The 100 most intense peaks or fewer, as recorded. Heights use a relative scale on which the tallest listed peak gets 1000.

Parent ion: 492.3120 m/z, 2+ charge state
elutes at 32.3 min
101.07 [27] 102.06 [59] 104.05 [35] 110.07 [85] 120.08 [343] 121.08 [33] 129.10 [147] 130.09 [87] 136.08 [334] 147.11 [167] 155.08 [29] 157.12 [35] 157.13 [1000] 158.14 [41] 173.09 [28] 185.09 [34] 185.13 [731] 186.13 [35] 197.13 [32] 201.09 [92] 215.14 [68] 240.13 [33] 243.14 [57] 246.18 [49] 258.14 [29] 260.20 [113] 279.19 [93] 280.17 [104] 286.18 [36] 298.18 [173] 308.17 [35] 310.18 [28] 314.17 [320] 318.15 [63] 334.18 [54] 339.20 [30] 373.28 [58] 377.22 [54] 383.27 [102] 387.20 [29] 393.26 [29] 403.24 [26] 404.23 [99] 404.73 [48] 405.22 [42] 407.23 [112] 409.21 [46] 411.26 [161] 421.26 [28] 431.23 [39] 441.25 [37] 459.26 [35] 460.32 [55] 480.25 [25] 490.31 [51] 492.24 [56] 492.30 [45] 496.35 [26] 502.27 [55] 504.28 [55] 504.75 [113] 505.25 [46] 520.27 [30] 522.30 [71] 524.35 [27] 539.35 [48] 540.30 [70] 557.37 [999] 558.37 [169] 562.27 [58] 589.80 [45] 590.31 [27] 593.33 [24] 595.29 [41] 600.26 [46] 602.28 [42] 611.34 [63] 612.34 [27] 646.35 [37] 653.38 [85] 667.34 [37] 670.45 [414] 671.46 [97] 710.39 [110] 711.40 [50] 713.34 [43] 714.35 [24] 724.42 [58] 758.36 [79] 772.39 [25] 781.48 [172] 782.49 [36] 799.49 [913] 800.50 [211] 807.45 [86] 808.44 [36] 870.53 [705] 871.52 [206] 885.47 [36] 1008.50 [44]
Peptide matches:
- LAELPSLIK	0.99
Modified residues: none
Monoisotopic mass: 982.6063 Da
Precursor error: +3.2 ppm
Matched intensity: 66%
Backbone bonds with an ion: 8 of 8
Organism: Cellulophaga lytica
Neutral mass: 982.609 Da
Residues the ladder does not order: none
Labelled peaks: a2 at 157.13, y5 at 557.37, y7 at 799.49, b2 at 185.13, y8 at 870.53, y6 at 670.45, b3 at 314.17, y7 isotope at 800.50, internal LPS at 298.18, y7-18 at 781.48, y5 isotope at 558.37, y1 at 147.11, internal LPSL at 411.26, y1-18 at 129.10, y2 at 260.20, internal LPS-18 at 280.17, y6 isotope at 671.46, y5(2+) at 279.19, internal AE at 201.09, y1-17 at 130.09, internal EL-28 at 215.14, b6 at 611.34, imm E at 102.06, b7 at 724.42, y3 at 373.28, internal EL at 243.14, y4 at 460.32, y5-18 at 539.35, a2 isotope at 158.14, y7-18 isotope at 782.49, a3 at 286.18, b2 isotope at 186.13, internal AE-28 at 173.09, b6 isotope at 612.34, b6-18 at 593.33

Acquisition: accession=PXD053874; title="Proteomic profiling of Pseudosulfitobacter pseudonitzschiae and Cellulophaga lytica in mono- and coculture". The study covers Cellulophaga lytica and Pseudosulfitobacter pseudonitzschiae. Experimental condition: material: cells from agar colonies; medium: RMAR agar (1.2% agar). Proteins were cut into peptides with trypsin. Fragment spectra were generated by HCD and measured on Orbitrap Exploris 480.